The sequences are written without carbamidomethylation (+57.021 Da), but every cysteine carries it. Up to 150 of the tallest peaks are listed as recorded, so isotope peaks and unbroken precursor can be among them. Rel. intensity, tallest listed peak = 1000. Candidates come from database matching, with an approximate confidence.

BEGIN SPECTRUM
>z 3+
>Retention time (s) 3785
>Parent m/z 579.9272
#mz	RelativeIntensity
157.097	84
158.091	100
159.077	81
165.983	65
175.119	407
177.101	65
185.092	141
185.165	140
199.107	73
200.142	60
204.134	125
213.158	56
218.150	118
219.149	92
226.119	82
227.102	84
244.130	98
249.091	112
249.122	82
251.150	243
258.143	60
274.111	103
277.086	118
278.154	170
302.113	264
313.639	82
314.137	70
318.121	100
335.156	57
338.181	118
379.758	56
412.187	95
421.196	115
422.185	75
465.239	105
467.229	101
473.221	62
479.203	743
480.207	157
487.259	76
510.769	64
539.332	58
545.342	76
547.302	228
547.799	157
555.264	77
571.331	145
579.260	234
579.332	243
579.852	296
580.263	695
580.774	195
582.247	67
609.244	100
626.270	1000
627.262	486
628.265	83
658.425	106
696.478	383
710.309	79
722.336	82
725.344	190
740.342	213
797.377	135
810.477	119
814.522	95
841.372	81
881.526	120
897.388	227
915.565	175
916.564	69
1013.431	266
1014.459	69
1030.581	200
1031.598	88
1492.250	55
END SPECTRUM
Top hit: LHSECLTGDVFGSCR
Chance of being right: 99%
Mods: only the fixed ones; Bond coverage: 12 of 14; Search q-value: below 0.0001; Protein's organism: Cupriavidus metallidurans; Measured neutral mass: 1736.760 Da
Peak labels: y1 175.119, y2 335.156, y3 422.185, y4 479.203, y5 626.270, y5++ 313.639, y6 725.344, y8 897.388, b2 251.150, b3 338.181, b4 467.229, b5 627.262, b5++ 314.137, b6 740.342, b7 841.372, b7++ 421.196, b9 1013.431, y1-NH3 158.091, y2-NH3 318.121, b5-H2O 609.244, b6-H2O 722.336, b7-H2O++ 412.187, int. TG 159.077, y4 isotope 480.207, b5 isotope 628.265

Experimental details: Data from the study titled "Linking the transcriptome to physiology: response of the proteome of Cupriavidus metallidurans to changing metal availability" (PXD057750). Sample source (organism): Cupriavidus metallidurans CH34. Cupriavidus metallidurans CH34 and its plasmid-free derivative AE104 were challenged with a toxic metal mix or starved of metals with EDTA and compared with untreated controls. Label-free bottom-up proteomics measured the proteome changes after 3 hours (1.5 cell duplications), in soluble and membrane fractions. The enzyme used for digestion was trypsin. Instrument: Orbitrap Exploris 480, HCD.